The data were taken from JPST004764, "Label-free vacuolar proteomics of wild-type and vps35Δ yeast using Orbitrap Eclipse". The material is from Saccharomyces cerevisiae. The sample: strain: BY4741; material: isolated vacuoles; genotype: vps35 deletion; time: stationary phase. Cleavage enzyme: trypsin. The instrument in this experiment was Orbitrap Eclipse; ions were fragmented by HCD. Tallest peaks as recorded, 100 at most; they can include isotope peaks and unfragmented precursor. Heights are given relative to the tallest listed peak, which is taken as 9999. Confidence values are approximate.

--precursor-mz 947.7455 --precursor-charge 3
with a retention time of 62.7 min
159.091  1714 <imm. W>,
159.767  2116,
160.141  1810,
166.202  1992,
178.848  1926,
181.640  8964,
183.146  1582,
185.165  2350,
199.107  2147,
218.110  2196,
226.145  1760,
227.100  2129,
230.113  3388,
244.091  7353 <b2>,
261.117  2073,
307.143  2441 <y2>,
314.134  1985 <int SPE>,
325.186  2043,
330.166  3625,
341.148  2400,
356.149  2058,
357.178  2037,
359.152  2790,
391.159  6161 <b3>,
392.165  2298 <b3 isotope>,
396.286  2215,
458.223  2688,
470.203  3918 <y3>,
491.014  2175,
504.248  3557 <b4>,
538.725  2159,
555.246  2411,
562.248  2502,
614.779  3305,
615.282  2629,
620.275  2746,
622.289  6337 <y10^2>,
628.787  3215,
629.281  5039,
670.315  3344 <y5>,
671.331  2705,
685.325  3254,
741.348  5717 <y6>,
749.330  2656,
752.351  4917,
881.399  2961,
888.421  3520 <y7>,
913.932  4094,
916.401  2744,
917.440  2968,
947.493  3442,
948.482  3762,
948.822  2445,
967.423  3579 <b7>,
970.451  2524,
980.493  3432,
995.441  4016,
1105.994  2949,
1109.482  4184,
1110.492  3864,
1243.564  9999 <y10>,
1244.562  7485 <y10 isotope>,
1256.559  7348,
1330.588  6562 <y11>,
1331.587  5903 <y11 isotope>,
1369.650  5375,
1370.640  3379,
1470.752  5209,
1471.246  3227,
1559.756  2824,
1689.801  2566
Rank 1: DQFLWNYNDDSISPEEFASIYC[Carbamidomethyl]K
ID confidence: 99%
Lower-ranked matches: nothing close
Elemental formula: C128H177N29O43S; Calculated monoisotopic mass: 2840.2276 Da; Matched intensity: 33%; Observed mass: 2840.215 Da; Residues whose order the peaks leave open: D1-Q2, W5-Y7, N8-I12, P14-E16, S19-I20, C22-K23